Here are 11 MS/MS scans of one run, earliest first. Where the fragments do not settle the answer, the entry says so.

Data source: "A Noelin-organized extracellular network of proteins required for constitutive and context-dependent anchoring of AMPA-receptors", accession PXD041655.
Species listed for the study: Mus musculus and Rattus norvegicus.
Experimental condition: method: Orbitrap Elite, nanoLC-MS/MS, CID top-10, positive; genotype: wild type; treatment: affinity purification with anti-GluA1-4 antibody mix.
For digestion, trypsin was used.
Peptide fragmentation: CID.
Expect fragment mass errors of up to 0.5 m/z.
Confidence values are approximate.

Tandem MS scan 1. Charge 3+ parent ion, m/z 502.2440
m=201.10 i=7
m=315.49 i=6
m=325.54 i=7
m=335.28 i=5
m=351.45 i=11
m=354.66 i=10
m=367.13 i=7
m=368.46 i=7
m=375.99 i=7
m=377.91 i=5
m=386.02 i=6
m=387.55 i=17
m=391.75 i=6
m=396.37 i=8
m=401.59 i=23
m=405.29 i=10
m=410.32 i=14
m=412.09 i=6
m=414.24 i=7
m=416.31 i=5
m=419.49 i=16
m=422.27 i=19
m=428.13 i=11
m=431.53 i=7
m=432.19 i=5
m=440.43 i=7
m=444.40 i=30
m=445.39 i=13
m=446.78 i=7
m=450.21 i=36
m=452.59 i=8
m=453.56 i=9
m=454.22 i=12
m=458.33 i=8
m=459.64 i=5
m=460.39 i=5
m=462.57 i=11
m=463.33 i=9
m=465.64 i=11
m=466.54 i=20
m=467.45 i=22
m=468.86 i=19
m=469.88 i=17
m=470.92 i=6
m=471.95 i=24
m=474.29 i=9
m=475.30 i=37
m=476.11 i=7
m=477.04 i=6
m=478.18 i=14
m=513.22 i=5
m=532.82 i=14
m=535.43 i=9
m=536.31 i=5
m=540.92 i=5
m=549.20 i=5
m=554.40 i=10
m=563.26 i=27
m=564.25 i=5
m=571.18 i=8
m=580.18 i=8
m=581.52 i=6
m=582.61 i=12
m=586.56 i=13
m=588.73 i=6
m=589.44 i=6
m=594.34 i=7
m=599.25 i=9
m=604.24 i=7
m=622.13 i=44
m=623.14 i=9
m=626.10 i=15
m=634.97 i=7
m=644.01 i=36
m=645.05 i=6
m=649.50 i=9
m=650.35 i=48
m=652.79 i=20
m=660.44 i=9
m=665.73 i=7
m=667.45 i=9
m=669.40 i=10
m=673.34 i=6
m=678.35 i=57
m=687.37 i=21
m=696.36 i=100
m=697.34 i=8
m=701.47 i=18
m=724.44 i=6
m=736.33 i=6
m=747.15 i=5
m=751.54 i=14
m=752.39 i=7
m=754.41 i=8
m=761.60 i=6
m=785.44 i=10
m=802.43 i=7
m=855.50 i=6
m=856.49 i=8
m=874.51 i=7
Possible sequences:
* ISQHGGSSTSLS(fo)STK (60%)
* ISQHGGSSTSLSS(fo)TK (15%)
* ISQHGGSSTSLSST(fo)K (10%)
The peaks do not settle the modification site.
Peak labels, assuming the first: 201.10 [b2] | 335.28 [y3] | 428.13 [b9(2+)] | 432.19 [y4-18] | 450.21 [y4] | 471.95 [b10(2+)] | 563.26 [y5] | 564.25 [y5+i] | 644.01 [y13-18(2+)] | 650.35 [y6] | 652.79 [y13(2+)] | 667.45 [b7] | 696.36 [y14(2+)] | 751.54 [y7] | 752.39 [y7+i] | 754.41 [b8] | 855.50 [b9]

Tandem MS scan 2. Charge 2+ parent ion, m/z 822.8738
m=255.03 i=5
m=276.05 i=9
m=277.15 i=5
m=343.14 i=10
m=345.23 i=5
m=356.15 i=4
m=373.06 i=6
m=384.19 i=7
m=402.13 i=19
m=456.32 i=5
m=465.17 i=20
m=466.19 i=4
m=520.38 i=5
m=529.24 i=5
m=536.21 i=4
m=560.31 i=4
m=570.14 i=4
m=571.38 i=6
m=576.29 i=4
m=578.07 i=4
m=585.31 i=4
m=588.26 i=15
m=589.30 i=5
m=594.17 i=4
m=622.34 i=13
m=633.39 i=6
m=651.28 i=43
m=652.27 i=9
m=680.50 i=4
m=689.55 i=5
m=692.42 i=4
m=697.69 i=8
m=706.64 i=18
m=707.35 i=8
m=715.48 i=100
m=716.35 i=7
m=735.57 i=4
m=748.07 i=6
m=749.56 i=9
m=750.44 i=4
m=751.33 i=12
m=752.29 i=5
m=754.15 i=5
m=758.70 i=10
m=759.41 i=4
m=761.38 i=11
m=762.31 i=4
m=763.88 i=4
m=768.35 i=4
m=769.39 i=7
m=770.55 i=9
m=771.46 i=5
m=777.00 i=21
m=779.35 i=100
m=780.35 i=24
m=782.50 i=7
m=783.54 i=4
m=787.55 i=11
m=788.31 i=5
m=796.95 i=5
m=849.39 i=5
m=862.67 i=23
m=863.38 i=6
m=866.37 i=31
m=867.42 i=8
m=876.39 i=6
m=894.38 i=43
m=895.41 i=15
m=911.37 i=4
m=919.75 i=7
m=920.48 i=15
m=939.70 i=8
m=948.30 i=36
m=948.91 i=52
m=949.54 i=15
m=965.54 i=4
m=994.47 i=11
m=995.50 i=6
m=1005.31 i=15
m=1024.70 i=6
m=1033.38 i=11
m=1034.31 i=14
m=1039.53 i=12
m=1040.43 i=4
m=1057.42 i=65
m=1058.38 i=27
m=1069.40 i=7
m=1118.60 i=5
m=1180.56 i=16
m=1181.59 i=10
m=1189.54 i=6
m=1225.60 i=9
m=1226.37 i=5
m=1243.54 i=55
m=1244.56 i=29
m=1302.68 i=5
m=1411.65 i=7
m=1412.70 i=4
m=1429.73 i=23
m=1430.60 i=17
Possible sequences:
* SKWWYDKGEC(pam)GSK (70%)
Peak labels: 384.19 [b3-18] | 402.13 [b3] | 465.17 [y4] | 466.19 [y4+i] | 529.24 [y9(2+)] | 560.31 [a4] | 571.38 [b4-17] | 576.29 [y5-18] | 588.26 [b4] | 589.30 [b4+i] | 594.17 [y5] | 622.34 [y10(2+)] | 651.28 [y6] | 652.27 [y6+i] | 715.48 [y11(2+)] | 751.33 [b5] | 752.29 [b5+i] | 761.38 [y7-18] | 770.55 [y12-18(2+)] | 779.35 [y7] | 780.35 [y7+i] | 849.39 [b6-17] | 866.37 [b6] | 867.42 [b6+i] | 876.39 [y8-18] | 894.38 [y8] | 895.41 [y8+i] | 994.47 [b7] | 995.50 [b7+i] | 1033.38 [b8-18] | 1039.53 [y9-18] | 1057.42 [y9] | 1058.38 [y9+i] | 1180.56 [b9] | 1181.59 [b9+i] | 1225.60 [y10-18] | 1243.54 [y10] | 1244.56 [y10+i] | 1429.73 [y11] | 1430.60 [y11+i]

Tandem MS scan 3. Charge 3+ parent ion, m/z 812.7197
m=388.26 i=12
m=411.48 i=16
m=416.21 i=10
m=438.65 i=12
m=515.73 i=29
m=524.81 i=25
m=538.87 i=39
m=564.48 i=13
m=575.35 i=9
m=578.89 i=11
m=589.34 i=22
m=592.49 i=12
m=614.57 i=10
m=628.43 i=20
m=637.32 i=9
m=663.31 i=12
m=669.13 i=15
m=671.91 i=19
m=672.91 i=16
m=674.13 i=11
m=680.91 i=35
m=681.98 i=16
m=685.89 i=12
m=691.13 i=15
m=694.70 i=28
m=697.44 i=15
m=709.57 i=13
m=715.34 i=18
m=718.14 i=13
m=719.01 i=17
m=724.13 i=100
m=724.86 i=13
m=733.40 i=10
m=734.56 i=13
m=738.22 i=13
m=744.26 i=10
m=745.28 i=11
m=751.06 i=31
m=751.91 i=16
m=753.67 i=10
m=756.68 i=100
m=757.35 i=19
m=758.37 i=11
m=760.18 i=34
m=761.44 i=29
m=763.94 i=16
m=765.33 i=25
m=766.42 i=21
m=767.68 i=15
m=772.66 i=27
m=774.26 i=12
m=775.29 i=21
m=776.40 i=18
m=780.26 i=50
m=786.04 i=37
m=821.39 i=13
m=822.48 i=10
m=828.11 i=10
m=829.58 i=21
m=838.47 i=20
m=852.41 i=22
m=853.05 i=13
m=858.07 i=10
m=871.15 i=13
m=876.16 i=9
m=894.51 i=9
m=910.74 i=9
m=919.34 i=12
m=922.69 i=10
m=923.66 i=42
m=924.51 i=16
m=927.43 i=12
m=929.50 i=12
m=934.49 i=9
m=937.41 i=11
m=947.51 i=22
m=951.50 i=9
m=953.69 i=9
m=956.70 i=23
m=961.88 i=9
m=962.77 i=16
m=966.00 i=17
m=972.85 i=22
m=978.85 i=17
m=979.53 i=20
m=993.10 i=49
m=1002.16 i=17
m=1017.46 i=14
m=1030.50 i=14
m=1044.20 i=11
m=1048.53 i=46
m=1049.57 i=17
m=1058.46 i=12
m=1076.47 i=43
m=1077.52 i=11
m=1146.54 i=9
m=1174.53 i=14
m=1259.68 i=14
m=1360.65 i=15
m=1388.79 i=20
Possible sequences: no reliable match

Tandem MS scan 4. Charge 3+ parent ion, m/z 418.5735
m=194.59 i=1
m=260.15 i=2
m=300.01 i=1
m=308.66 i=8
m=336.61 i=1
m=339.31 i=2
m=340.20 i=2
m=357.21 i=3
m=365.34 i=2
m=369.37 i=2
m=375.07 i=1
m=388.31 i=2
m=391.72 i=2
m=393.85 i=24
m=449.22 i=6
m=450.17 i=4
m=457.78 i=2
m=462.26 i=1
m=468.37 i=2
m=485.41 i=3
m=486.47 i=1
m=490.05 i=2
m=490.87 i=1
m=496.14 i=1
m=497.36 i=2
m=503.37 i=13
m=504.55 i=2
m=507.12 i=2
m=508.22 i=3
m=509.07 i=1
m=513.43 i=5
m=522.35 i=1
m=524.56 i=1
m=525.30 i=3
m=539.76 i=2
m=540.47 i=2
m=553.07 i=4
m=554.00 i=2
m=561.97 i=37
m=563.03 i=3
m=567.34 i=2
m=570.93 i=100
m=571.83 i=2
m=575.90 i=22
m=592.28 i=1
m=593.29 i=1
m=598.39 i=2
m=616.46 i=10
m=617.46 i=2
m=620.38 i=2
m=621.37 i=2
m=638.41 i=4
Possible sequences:
* LNEQ(-nh3)GLLDKLK (50%)
* LN(-nh3)EQGLLDKLK (20%)
The peaks do not settle the modification site.
Peak labels, assuming the first: 308.66 [y5(2+)] | 339.31 [b3-18] | 357.21 [b3] | 388.31 [y3] | 393.85 [y7(2+)] | 449.22 [y8(2+)] | 485.41 [y4-18] | 503.37 [y4] | 504.55 [y4+i] | 508.22 [b5-17] | 509.07 [b5-17+i] | 525.30 [b5] | 561.97 [y10-18(2+)] | 570.93 [y10(2+)] | 616.46 [y5] | 617.46 [y5+i] | 638.41 [b6]

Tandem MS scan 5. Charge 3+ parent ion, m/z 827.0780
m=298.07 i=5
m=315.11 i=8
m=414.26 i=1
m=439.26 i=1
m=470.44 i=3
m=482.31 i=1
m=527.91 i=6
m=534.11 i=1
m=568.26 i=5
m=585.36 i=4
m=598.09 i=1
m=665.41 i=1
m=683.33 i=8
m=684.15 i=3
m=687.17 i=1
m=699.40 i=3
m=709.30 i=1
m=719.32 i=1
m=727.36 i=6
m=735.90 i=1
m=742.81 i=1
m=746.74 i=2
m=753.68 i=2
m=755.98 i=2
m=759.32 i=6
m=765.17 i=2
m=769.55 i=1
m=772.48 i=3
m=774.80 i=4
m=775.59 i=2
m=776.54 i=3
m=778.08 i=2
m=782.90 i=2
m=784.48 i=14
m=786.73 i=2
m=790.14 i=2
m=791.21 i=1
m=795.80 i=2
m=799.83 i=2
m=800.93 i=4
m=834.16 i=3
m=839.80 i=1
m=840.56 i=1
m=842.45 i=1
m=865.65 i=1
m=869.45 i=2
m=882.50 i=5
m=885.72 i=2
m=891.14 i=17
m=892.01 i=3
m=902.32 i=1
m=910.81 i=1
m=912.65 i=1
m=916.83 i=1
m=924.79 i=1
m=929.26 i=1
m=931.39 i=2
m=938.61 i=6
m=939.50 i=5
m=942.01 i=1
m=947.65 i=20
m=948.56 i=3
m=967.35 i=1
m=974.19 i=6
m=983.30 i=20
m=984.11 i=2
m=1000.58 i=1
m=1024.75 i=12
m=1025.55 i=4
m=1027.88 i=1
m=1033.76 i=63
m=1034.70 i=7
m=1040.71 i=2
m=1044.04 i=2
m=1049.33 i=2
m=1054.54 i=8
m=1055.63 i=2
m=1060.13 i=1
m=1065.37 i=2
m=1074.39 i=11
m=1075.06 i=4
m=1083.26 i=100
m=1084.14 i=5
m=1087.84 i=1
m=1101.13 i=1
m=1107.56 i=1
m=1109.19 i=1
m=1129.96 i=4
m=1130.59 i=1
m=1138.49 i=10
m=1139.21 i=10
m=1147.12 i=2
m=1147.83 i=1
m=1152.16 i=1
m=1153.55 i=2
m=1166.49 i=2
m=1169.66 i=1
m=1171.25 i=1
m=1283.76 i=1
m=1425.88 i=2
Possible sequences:
* WQVTAINVGNINN(deam)DKKDETYR (85%)
* WQVTAINVGN(deam)INNDKKDETYR (10%)
The peaks do not settle the modification site.
PTMs: deamidation on N13 | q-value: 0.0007 | Order not shown by the fragments: W1-Q2, A5-I6, G9-N12, D17-R21
Peak labels, assuming the first: 298.07 [b2-17] | 315.11 [b2] | 470.44 [y7(2+)] | 527.91 [y8(2+)] | 585.36 [y9(2+)] | 683.33 [y5] | 684.15 [y5+i] | 699.40 [b6] | 784.48 [y13(2+)] | 834.16 [y14(2+)] | 891.14 [y15(2+)] | 947.65 [y16(2+) or b17-18(2+)] | 983.30 [y17(2+)] | 1024.75 [y18-18(2+)] | 1033.76 [y18(2+)] | 1054.54 [y8] | 1055.63 [y8+i] | 1074.39 [y19-18(2+) or y19-17(2+)] | 1083.26 [y19(2+)] | 1138.49 [y20-17(2+) or y20-18(2+)]

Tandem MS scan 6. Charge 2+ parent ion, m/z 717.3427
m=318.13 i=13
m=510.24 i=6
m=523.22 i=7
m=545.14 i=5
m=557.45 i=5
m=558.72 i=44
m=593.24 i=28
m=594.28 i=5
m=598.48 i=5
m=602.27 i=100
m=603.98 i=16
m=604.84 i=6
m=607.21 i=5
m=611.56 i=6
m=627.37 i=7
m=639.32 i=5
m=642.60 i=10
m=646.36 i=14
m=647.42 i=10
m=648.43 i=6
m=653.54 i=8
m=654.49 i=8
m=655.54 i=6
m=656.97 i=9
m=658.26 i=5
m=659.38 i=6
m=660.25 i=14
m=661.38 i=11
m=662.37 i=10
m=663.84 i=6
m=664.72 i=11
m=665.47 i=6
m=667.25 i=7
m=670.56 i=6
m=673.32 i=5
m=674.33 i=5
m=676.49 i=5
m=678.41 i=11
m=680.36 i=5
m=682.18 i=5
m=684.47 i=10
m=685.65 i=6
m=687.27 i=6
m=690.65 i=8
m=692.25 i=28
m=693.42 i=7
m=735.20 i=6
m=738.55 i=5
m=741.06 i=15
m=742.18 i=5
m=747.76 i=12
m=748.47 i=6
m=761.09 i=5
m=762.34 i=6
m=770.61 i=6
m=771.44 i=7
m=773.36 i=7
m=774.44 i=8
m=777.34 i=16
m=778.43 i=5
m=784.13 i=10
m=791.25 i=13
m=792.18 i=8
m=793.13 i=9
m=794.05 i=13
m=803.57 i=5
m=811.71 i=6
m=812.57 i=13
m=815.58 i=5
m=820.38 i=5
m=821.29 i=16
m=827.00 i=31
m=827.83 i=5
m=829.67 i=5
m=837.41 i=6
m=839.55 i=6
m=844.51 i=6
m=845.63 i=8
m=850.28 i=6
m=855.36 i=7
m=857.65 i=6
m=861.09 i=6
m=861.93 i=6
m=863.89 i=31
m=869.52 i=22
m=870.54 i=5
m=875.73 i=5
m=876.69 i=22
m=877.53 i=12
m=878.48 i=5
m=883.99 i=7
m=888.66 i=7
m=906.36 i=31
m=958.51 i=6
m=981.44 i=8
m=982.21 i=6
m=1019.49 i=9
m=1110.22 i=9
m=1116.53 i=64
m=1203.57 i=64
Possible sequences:
* MVSPIESAEDLS(fo)K (45%)
* MVSPIES(fo)AEDLSK (40%)
The peaks do not settle the modification site.
Peak labels, assuming the first: 318.13 [b3] | 558.72 [y10(2+)] | 602.27 [y11(2+) or y5-17] | 639.32 [b6-18] | 673.32 [y6-17] | 777.34 [y7] | 778.43 [y7+i] | 906.36 [y8] | 1019.49 [y9] | 1116.53 [y10] | 1203.57 [y11]

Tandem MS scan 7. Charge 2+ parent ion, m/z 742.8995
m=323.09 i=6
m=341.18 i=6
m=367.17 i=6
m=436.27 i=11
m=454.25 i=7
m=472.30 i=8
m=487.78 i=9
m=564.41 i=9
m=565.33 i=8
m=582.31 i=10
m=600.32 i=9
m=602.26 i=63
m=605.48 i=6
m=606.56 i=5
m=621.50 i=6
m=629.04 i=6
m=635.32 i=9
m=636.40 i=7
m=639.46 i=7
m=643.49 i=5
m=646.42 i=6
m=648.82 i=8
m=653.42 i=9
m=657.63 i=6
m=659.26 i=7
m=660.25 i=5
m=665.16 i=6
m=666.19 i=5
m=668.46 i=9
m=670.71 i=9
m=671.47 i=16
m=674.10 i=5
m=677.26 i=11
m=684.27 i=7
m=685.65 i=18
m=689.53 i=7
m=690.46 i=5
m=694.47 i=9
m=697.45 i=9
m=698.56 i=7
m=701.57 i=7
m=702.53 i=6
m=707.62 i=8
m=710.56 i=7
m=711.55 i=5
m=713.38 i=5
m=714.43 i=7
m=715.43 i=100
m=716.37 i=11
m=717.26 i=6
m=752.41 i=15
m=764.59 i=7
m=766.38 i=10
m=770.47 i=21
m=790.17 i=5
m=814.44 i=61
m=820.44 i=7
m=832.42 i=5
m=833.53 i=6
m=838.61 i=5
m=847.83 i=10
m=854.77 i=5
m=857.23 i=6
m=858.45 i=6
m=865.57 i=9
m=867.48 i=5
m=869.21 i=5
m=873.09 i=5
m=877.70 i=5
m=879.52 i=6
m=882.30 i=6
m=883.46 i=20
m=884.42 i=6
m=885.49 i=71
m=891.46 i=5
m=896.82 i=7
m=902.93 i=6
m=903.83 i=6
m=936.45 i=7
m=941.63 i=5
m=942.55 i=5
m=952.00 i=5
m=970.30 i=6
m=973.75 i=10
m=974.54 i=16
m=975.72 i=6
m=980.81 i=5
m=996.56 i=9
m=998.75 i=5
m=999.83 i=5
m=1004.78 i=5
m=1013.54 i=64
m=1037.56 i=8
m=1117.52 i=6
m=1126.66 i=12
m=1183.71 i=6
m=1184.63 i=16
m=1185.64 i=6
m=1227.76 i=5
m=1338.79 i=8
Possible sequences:
* GLSTLQAVLDS(-h2o)AAEK (40%)
* GLSTLQAVLDSAAE(-h2o)K (25%)
* GLSTLQAVLD(-h2o)SAAEK (20%)
The peaks do not settle the modification site.
Peak labels, assuming the first: 341.18 [b4-18] | 454.25 [b5-18] | 472.30 [b5] | 582.31 [b6-18] | 600.32 [b6] | 602.26 [y6] | 653.42 [b7-18] | 671.47 [b7] | 697.45 [y7-18] | 714.43 [y14(2+)] | 715.43 [y7] | 716.37 [y7+i] | 752.41 [b8-18] | 770.47 [b8] | 814.44 [y8] | 865.57 [b9-18] | 867.48 [y9-18] | 883.46 [b9] | 884.42 [b9+i] | 885.49 [y9] | 996.56 [y10-17] | 1013.54 [y10] | 1126.66 [y11] | 1227.76 [y12] | 1338.79 [b14]

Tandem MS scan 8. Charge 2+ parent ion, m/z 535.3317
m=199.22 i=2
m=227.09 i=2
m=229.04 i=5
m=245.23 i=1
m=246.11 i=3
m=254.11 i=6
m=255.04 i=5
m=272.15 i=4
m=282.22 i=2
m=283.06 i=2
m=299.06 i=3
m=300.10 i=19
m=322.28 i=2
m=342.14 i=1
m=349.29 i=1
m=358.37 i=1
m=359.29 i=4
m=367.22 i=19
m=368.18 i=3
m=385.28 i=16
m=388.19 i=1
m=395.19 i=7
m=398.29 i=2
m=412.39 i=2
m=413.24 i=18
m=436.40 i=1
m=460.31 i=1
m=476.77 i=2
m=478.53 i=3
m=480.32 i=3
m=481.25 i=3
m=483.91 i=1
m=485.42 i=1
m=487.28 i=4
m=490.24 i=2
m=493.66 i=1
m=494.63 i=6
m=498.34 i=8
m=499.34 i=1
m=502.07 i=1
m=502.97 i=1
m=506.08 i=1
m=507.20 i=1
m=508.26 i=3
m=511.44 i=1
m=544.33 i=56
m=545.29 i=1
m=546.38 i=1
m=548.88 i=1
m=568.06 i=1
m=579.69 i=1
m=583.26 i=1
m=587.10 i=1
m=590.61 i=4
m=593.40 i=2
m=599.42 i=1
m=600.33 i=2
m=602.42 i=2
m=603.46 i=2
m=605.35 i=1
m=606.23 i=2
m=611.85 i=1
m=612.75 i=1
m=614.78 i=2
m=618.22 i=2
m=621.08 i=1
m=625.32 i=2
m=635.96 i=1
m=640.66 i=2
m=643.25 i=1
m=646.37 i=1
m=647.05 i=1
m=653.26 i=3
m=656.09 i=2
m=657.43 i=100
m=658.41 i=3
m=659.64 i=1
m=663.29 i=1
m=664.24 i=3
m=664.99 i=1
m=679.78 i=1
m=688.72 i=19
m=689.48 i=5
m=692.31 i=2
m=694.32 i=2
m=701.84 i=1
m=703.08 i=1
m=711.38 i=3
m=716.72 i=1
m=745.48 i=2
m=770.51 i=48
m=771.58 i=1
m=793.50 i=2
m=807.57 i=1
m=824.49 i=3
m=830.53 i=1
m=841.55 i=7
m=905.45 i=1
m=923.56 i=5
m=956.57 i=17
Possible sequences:
* LN(deam)AILGQIVK (99%)
PTMs: deamidation on N2 | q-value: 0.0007 | Order not shown by the fragments: none
Peak labels: 229.04 [b2] | 246.11 [y2] | 272.15 [a3] | 300.10 [b3] | 359.29 [y3] | 385.28 [a4] | 395.19 [b4-18] | 413.24 [b4] | 487.28 [y4] | 498.34 [a5] | 508.26 [b5-18] | 544.33 [y5] | 545.29 [y5+i] | 657.43 [y6] | 658.41 [y6+i] | 711.38 [b7] | 770.51 [y7] | 771.58 [y7+i] | 841.55 [y8] | 923.56 [b9] | 956.57 [y9]

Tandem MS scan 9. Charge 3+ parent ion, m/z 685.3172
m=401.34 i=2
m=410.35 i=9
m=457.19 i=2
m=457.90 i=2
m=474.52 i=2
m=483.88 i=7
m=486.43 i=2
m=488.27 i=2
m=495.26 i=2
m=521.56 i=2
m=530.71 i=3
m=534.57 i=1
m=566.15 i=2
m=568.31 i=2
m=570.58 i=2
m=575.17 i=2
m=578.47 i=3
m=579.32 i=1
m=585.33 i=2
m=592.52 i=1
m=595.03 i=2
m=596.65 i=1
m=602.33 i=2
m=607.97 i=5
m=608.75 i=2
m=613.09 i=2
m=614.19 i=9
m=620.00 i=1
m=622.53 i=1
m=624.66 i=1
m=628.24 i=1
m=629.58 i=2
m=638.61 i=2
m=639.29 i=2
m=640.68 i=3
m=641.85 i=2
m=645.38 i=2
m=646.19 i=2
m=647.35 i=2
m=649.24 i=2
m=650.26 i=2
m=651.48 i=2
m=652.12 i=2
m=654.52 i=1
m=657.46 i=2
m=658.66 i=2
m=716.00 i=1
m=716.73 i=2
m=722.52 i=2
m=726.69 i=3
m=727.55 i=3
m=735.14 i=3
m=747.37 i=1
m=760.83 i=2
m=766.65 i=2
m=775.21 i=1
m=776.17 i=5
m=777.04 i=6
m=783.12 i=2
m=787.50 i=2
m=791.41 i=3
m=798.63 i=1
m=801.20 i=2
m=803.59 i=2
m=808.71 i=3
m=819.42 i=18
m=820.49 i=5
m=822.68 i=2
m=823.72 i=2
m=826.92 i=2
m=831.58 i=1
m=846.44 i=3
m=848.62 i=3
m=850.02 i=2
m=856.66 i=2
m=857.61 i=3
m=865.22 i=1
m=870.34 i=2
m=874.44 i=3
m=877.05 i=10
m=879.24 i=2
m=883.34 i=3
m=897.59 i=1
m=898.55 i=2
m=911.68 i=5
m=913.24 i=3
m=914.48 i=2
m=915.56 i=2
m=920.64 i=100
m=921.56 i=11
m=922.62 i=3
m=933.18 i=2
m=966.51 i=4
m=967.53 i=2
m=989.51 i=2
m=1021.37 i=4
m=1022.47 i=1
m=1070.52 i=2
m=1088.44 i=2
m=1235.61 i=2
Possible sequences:
* TLSGNIDC(triox)HVFPFSHFGK (85%)
PTMs: trioxidation on C8 | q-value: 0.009 | Protein: Palmitoyl thioesterase CPT1C (Cpt1c, Q8BGD5) | Order not shown by the fragments: T1-L2, I6-H9, F13-K18
Peak labels: 410.35 [y7(2+)] | 495.26 [b9(2+)] | 568.31 [b6-18] | 614.19 [y16(3+)] | 722.52 [y6] | 791.41 [y13(2+)] | 819.42 [y7] | 820.49 [y7+i] | 848.62 [y14(2+)] | 877.05 [y15(2+)] | 920.64 [y16(2+)] | 966.51 [y8] | 967.53 [y8+i] | 1088.44 [b10] | 1235.61 [b11]

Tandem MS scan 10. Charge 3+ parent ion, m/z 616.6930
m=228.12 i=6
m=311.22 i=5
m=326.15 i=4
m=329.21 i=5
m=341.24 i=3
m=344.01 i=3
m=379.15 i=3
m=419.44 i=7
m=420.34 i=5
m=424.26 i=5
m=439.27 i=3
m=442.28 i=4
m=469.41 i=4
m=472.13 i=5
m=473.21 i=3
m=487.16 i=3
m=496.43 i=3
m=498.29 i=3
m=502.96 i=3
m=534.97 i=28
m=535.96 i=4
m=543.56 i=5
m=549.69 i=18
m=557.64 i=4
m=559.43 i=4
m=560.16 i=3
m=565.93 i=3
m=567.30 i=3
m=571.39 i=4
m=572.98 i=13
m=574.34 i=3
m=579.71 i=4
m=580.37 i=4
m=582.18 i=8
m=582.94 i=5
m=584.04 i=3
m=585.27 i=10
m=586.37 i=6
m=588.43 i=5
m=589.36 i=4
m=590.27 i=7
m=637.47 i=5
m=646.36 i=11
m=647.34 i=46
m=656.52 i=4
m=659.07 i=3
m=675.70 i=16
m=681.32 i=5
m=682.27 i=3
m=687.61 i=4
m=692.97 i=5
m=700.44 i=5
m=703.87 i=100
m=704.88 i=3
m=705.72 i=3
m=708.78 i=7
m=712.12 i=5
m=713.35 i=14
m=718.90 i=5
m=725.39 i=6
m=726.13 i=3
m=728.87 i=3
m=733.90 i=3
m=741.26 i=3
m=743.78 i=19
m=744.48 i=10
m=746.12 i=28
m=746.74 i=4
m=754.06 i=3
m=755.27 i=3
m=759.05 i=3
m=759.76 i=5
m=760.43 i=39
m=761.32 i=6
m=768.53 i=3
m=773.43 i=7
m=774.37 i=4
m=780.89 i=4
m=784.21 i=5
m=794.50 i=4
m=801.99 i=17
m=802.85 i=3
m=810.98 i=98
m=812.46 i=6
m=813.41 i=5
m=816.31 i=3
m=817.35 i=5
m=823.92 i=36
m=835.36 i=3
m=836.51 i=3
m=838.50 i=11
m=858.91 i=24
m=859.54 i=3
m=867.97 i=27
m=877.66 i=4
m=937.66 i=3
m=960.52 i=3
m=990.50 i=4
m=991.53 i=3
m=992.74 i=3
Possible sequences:
* INTILEQVVILGKHS(fo)R (75%)
* INTILEQVVILGK(fo)HSR (10%)
The peaks do not settle the modification site.
Peak labels, assuming the first: 228.12 [b2] | 329.21 [b3] | 442.28 [b4] | 647.34 [y11(2+) or b12(2+)] | 703.87 [y12(2+)] | 725.39 [y6] | 760.43 [y13(2+)] | 801.99 [y14-18(2+)] | 810.98 [y14(2+)] | 812.46 [b7] | 838.50 [y7] | 858.91 [y15-18(2+)] | 867.97 [y15(2+)] | 937.66 [y8]

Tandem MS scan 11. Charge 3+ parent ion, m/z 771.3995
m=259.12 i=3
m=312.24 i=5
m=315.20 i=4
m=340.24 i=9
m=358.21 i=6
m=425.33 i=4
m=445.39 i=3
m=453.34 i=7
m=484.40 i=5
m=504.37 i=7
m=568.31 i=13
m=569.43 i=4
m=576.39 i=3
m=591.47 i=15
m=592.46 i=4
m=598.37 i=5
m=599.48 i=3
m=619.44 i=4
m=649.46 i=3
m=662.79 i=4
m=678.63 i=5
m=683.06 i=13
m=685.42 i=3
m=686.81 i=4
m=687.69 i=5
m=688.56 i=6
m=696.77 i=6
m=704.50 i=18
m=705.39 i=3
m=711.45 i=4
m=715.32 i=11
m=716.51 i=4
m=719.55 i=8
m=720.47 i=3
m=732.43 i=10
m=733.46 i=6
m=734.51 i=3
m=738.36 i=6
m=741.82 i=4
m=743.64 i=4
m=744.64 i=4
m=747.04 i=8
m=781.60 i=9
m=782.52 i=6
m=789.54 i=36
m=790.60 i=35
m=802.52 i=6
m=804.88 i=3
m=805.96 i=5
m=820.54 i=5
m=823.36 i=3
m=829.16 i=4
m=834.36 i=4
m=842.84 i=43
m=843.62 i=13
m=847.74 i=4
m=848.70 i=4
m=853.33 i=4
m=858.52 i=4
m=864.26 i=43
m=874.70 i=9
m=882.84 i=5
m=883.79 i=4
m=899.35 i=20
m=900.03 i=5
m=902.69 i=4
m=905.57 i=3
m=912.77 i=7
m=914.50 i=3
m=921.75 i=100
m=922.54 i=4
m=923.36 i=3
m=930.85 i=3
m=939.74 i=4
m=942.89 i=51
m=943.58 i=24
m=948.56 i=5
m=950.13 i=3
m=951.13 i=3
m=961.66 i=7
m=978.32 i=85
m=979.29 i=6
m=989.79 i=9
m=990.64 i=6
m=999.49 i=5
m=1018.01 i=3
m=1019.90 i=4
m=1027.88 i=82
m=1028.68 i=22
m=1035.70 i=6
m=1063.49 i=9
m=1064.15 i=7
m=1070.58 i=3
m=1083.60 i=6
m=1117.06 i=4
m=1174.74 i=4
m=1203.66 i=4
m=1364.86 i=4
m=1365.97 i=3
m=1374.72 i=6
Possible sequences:
* EEVIDFSKPFMS(fo)LGISIMIK (55%)
* EEVIDFSKPFMSLGIS(fo)IMIK (15%)
The peaks do not settle the modification site.
Peak labels, assuming the first: 259.12 [b2] | 340.24 [b3-18] | 358.21 [b3] | 453.34 [b4-18] | 504.37 [y4] | 568.31 [b5-18] | 569.43 [b5-18+i] | 591.47 [y5] | 592.46 [y5+i] | 683.06 [y12(2+)] | 704.50 [y6] | 705.39 [y6+i] | 715.32 [b6-18] | 716.51 [b6-18+i] | 747.04 [y13(2+)] | 781.60 [y14-18(2+)] | 802.52 [b7-18] | 820.54 [b7] | 864.26 [y15(2+)] | 874.70 [y8] | 921.75 [y16(2+)] | 948.56 [b8] | 978.32 [y17(2+)] | 989.79 [y9] | 990.64 [y9+i] | 1027.88 [y18(2+)] | 1364.86 [y12] | 1365.97 [y12+i]